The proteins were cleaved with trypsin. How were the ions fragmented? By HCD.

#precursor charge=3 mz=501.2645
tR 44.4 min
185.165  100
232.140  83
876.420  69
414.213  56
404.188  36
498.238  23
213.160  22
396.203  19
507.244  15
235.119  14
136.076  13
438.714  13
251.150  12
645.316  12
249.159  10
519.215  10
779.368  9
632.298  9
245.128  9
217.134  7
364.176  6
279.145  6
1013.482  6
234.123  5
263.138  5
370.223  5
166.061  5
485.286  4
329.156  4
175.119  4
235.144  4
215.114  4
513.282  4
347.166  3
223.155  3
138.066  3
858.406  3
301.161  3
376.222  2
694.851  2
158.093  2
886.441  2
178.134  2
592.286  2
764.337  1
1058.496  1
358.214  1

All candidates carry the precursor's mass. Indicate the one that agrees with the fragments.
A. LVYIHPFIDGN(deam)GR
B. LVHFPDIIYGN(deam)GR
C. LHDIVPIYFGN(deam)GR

A, that is, LVYIHPFIDGN(deam)GR. Matched fragment ions of the b and y series: 15 for A, 7 for B and 7 for C.

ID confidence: 0.99
Identified fragments: 136.08: imm. Y, 158.09: y1-NH3, 175.12: y1, 185.17: a2, 213.16: b2, 215.11: y2-NH3, 217.13: internal-PF-CO, 223.16: internal-IH-CO, 232.14: y2, 235.12: internal-HP, 235.14: internal-VY-CO, 245.13: internal-PF, 251.15: internal-IH, 263.14: internal-VY, 329.16: y3-H2O, 347.17: y3, 358.21: b3-H2O, 376.22: b3, 404.19: y4, 414.21: internal-YIH, 438.71: y8++, 498.24: y9-H2O++, 507.24: y9++, 513.28: internal-VYIH, 519.22: y5, 632.30: y6, 645.32: y11++, 694.85: y12++, 779.37: y7, 858.41: y8-H2O, 876.42: y8, 1013.48: y9